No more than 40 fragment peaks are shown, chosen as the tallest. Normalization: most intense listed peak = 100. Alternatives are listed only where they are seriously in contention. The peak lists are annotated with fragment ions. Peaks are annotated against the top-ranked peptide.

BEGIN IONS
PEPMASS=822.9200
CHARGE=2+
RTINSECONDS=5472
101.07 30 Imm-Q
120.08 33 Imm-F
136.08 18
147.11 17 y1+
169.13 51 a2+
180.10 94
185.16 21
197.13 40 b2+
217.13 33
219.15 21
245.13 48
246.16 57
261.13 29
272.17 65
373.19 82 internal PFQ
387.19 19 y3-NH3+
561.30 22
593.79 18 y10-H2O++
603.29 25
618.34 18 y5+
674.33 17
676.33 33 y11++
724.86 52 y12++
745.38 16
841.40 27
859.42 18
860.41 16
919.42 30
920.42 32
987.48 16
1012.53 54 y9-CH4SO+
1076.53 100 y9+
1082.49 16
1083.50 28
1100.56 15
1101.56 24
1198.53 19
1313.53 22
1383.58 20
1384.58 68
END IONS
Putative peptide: PVPFQPM(ox)DVTLQEK
Assignment confidence: 75%
Other candidates: none

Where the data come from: Protease: trypsin. The peptide ions were fragmented by HCD.